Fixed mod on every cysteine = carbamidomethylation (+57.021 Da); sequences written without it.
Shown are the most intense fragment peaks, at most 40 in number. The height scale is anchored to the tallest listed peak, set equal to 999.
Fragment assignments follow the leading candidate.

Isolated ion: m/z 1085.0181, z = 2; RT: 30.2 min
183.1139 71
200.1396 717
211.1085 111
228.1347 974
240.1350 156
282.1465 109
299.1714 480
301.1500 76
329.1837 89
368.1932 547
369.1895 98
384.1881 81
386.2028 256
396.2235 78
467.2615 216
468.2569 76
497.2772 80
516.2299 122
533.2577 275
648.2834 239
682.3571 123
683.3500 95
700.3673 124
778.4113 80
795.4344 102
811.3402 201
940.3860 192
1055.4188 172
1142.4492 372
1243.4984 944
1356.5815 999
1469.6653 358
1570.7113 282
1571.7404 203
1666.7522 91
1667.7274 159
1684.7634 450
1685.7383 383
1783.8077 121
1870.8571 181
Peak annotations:
200.14,a2
211.11,b2-NH3
228.13,b2
282.15,b3-NH3
299.17,b3
301.15,int(SVN)
329.18,int(NTI)
368.19,b4-H2O
386.20,b4
467.26,b5-H2O
516.23,y4-NH3
533.26,y4
648.28,y5
682.36,b7-H2O
700.37,b7
795.43,b8-H2O
811.34,y6
940.39,y7
1055.42,y8
1142.45,y9
1243.50,y10
1356.58,y11
1469.67,y12
1570.71,y13
1666.75,y14-H2O
1667.73,y14-NH3
1684.76,y14
1870.86,y16
Proposed peptides:
  NLASVNTIITSDEYDQEEK	high, 99%
Modifications: none
Formula: C91H145N23O38
Calculated monoisotopic mass: 2168.0121 Da
Error: +4.4 ppm
Share of listed intensity explained: 85%
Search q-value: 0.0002
Residues whose order the peaks leave open: N1-L2, Q16-K19

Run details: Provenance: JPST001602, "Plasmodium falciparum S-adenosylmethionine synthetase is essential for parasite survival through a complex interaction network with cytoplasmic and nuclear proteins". Conditions of this sample: organism: Plasmodium falciparum; strain: NF54; extract: streptavidin pull-down of biotinylated proteins; method: nanoLC-MS/MS Orbitrap Exploris 480 DDA positive mode. Protein digestion was performed with trypsin. The experiment used HCD for fragmentation.